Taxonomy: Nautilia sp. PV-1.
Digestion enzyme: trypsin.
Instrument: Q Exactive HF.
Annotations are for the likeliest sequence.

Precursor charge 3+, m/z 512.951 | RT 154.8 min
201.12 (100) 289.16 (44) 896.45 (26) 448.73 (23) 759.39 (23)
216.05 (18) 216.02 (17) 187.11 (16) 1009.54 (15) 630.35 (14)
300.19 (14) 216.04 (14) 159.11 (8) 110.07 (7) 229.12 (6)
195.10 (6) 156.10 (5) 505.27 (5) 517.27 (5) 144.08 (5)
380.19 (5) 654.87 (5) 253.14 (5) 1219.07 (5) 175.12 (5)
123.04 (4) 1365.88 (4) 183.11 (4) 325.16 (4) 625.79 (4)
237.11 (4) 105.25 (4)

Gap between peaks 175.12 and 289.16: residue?
The spacing of 114.04 matches asparagine (N), whose residue mass is 114.04.

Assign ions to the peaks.
immonium H 110.07 | int. SV-CO 159.11 | y1 175.12 | int. SV 187.11 | a2 201.12 | b2 229.12 | y2 289.16 | int. LSV 300.19 | int. LHE 380.19 | y7++ 448.73 | y8++ 505.27 | y4 517.27 | y5 630.35 | y11++ 654.87 | y6 759.39 | y7 896.45 | y8 1009.54

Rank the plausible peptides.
{"DLSVILHEILDNR": "99%"}

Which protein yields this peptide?
Msha biogenesis protein mshg (NAMH_1369, B9L5X4, Nautilia profundicola), residues 151 to 163.

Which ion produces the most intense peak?
What appears at m/z 201.12 is a2, namely the first 2 residues (DL), charge 1+, minus CO.

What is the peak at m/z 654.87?
The peak at m/z 654.87 is y11++: the last 11 residues (SVILHEILDNR), charge 2+.